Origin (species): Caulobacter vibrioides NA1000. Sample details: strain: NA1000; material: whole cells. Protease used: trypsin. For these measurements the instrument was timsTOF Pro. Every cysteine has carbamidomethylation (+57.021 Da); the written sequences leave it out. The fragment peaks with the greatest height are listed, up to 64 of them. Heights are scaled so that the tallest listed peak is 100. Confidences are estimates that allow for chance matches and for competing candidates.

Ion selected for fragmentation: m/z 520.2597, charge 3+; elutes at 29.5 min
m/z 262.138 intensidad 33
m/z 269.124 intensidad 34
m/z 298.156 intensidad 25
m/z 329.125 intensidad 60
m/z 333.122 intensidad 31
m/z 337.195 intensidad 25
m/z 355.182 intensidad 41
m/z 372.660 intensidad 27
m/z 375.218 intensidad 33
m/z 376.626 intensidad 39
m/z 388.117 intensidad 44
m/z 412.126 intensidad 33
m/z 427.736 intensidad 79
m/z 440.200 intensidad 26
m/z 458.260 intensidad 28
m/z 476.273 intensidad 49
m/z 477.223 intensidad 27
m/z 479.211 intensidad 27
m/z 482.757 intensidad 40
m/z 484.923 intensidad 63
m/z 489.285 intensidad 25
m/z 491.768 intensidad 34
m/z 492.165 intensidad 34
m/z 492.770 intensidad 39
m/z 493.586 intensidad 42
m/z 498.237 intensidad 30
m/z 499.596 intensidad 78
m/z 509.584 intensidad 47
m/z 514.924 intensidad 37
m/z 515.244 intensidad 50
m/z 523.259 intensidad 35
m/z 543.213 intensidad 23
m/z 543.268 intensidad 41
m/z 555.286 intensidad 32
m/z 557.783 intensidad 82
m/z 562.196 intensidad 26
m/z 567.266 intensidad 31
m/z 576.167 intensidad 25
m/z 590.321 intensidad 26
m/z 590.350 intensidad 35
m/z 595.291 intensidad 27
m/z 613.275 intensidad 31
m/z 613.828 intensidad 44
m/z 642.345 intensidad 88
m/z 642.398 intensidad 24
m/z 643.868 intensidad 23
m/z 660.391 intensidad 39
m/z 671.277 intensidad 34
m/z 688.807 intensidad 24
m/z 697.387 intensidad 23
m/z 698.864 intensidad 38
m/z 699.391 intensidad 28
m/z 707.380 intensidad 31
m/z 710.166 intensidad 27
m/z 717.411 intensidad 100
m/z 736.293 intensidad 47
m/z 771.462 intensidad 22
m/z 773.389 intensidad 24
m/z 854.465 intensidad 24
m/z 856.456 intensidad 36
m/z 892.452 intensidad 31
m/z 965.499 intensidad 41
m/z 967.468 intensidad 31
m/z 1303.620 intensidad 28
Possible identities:
1. M[Oxidation]QGLMQHGALTLDK (confidence 0.99)
Chemical formula: C65H111N19O21S2
Error: -4.5 ppm
Backbone bonds with an ion: 9 of 13
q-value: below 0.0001
Protein match: 3-methylmercaptopropionyl-CoA ligase (CCNA_00970, A0A0H3C895)
Organism: Caulobacter vibrioides
Order not shown by the fragments: M1-Q2, L4-M5, A9-L10, D13-K14
Peak annotations: 262.138 = y2, 269.124 = b3-CH4SO, 333.122 = b3, 375.218 = y3, 427.736 = y8^2, 458.260 = y4-H2O, 476.273 = y4, 482.757 = y9-H2O^2, 491.768 = y9^2, 613.828 = y11^2, 642.345 = y12^2, 660.391 = y6, 699.391 = y7-H2O, 717.411 = y7, 854.465 = y8, 965.499 = y9-NH3